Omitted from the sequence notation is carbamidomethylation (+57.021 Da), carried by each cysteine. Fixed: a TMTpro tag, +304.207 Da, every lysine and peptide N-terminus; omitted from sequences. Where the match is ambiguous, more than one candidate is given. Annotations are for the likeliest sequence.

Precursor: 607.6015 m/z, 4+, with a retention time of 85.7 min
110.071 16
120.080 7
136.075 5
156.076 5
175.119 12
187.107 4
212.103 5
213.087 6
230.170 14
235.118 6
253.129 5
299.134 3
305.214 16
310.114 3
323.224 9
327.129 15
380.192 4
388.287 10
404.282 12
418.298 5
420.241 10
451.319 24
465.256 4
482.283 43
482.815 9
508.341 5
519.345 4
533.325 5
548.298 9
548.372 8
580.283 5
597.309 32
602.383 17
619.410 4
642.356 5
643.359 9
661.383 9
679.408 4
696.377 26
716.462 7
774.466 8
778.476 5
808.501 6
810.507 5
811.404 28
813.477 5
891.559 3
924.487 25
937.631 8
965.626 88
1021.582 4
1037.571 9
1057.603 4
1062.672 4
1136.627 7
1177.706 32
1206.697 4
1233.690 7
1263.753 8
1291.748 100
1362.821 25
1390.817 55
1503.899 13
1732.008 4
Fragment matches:
110.071: immonium H
175.119: y1
213.087: int(PD)
305.214: tag ion
310.114: int(N(+0.98)GH)
327.129: int(PDN)
420.241: b1
465.256: y4-NH3
482.283: y4
533.325: b2
580.283: y5-NH3
597.309: y5
696.377: y6
811.404: y7
924.487: y8
937.631: a3
965.626: b3
1037.571: y9
1062.672: b4
1177.706: b5
1263.753: a6
1291.748: b6
1362.821: a7
1390.817: b7
1503.899: b8
1732.008: b10
Rank 1: DIKPDNVLLDVN(+0.98)GHIR (prob. 0.99)
Modified residues: deamidation on N12 | Formula: C95[13C]14H181N25[15N]4O32 | Calculated monoisotopic mass: 2426.3779 Da | Mass error: -0.4 ppm | Cleavages seen: 13 of 15 | Organism: Mus musculus | Order taken from the database: G13-I15

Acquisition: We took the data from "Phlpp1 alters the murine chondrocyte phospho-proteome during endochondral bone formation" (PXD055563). Sample: Mus musculus. The digest was prepared with trypsin. Instrument = Orbitrap Fusion Lumos.